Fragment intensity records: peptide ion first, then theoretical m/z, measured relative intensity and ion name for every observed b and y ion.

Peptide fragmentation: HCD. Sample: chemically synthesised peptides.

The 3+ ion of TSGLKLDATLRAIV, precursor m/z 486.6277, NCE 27
118.086 28 y1
189.087 43 b2
231.170 6 y2
246.108 3 b3
286.200 1 y5²⁺
302.207 1 y3
336.724 4 y6²⁺
358.203 3 b7²⁺
359.193 4 b4
393.721 2 b8²⁺
444.245 2 b9²⁺
458.309 16 y4
550.345 22 y10²⁺
571.393 32 y5
578.838 9 b11²⁺
600.372 10 b6
606.887 8 y11²⁺
614.356 52 b12²⁺
635.398 100 y12²⁺
670.898 51 b13²⁺
672.440 27 y6
678.914 94 y13²⁺
715.398 7 b7
743.477 14 y7
786.436 10 b8
858.504 20 y8
887.483 3 b9
971.588 19 y9
1099.683 2 y10
1227.706 1 b12

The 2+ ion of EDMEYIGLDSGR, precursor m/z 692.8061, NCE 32
175.119 4 y1
232.140 2 y2
245.077 29 b2
319.172 34 y3
376.117 13 b3
434.199 14 y4
505.160 8 b4
547.283 8 y5
604.305 100 y6
668.223 4 b5
717.389 56 y7
880.452 50 y8
1009.495 21 y9
1140.535 7 y10
1255.562 1 y11

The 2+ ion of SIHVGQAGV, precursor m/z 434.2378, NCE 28
118.086 85 y1
175.108 100 y2
201.123 7 b2
246.145 15 y3
311.669 10 b6²⁺
338.182 64 b3
347.188 15 b7²⁺
375.698 7 b8²⁺
437.251 43 b4
494.272 19 b5
622.331 80 b6
667.352 5 y7
693.368 63 b7
750.389 88 b8

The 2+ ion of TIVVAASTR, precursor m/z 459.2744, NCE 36
175.119 13 y1
215.139 55 b2
276.167 3 y2
314.207 9 b3
363.199 6 y3
434.236 16 y4
505.273 63 y5
604.341 63 y6
703.410 100 y7

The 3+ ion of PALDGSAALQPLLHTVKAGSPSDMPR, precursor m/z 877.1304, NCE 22
169.097 36 b2
175.119 10 y1
272.172 16 y2
282.181 40 b3
397.208 64 b4
403.212 40 y3
523.258 14 y10²⁺
541.262 13 b6
612.299 30 b7
683.336 30 b8
691.846 17 y13²⁺
702.324 15 y6
748.388 21 y14²⁺
796.420 42 b9
846.377 23 y8
853.456 100 y16²⁺
892.507 25 b18²⁺
917.486 56 y17²⁺
924.479 40 b10
964.534 15 b20²⁺
974.028 78 y18²⁺
1009.546 81 y19²⁺
1045.065 45 y20²⁺
1088.581 27 y21²⁺
1114.089 45 b23²⁺
1117.092 97 y22²⁺
1174.605 65 y23²⁺
1231.147 25 y24²⁺

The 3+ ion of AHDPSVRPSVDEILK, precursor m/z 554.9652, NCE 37
147.113 46 y1
187.144 1 y3²⁺
209.103 100 b2
260.197 31 y2
324.130 47 b3
373.281 5 y3
382.196 1 b7²⁺
450.755 1 y8²⁺
474.238 1 b9²⁺
502.324 6 y4
508.215 1 b5
523.773 2 b10²⁺
528.806 1 y9²⁺
581.286 7 b11²⁺
617.350 1 y5
621.856 1 y11²⁺
645.807 15 b12²⁺
670.383 49 y12²⁺
702.349 2 b13²⁺
716.419 1 y6
727.896 7 y13²⁺
763.385 1 b7
796.426 1 y14²⁺
900.504 4 y8
1161.565 2 b11
1242.705 1 y11
1290.607 6 b12
1403.691 1 b13

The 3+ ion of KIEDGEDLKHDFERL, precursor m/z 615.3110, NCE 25
132.102 19 y1
242.186 11 b2
288.203 6 y2
371.229 6 b3
408.704 70 y6²⁺
472.751 10 y7²⁺
486.256 13 b4
529.293 65 y8²⁺
564.314 11 y4
583.296 11 b10²⁺
640.810 9 b11²⁺
672.320 8 b6
679.341 24 y5
679.839 31 y11²⁺
737.352 25 y12²⁺
778.865 5 b13²⁺
787.347 40 b7
801.873 100 y13²⁺
816.400 41 y6
856.916 20 b14²⁺
858.415 78 y14²⁺
900.431 12 b8
1028.526 16 b9

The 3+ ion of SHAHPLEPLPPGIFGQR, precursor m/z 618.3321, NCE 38
175.119 20 y1
225.098 20 b2
296.135 30 b3
322.169 6 b6²⁺
360.199 8 y3
386.690 11 b7²⁺
387.716 38 y7²⁺
433.194 54 b4
435.217 26 b8²⁺
436.243 47 y8²⁺
507.267 23 y4
530.247 3 b5
620.352 9 y5
643.331 12 b6
677.373 34 y6
772.374 26 b7
774.426 100 y7
869.426 3 b8
871.478 56 y8
982.510 14 b9
1081.615 2 y10

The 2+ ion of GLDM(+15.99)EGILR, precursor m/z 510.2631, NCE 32
171.113 54 b2
175.119 53 y1
286.140 33 b3
288.203 45 y2
367.697 7 y6²⁺
401.287 7 y3
425.210 6 y7²⁺
458.309 91 y4
587.351 95 y5
734.387 40 y6
849.413 100 y7

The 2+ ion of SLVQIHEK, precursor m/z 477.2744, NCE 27
147.113 6 y1
201.123 86 b2
276.155 11 y2
300.192 12 b3
327.682 3 y5²⁺
377.216 58 y6²⁺
413.214 25 y3
428.250 5 b4
433.758 13 y7²⁺
526.298 28 y4
541.334 2 b5
654.357 53 y5
678.393 4 b6
753.425 100 y6
807.436 3 b7
866.509 1 y7

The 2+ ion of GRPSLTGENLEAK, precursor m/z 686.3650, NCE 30
147.113 42 y1
214.130 34 b2
218.150 99 y2
347.193 18 y3
398.215 1 b4
399.709 6 b8²⁺
456.730 26 b9²⁺
460.277 7 y4
511.299 8 b5
513.272 33 b10²⁺
574.320 12 y5
577.794 19 b11²⁺
579.804 17 y11²⁺
612.346 11 b6
613.312 7 b12²⁺
657.854 1 y12²⁺
669.368 7 b7
760.384 5 y7
798.410 27 b8
861.431 8 y8
912.453 50 b9
974.515 3 y9
1025.537 34 b10
1061.547 1 y10
1154.580 100 b11
1158.600 39 y11
1225.617 42 b12

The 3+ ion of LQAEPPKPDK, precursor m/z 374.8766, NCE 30
147.113 12 y1
242.150 15 b2
262.140 4 y2
292.674 2 y5²⁺
313.187 4 b3
341.200 100 y6²⁺
359.193 27 y3
441.240 10 y8²⁺
442.230 3 b4
487.287 5 y4
505.269 4 y9²⁺
584.340 19 y5
681.393 70 y6
810.436 4 y7

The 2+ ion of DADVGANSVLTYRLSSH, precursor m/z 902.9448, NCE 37
156.077 53 y1
187.071 40 b2
243.109 15 y2
302.098 100 b3
401.167 6 b4
443.225 5 y4
458.188 11 b5
529.225 5 b6
599.326 12 y5
762.389 13 y6
863.437 29 y7
976.521 48 y8
1075.589 14 y9
1162.621 21 y10
1276.664 20 y11
1347.702 4 y12
1404.723 16 y13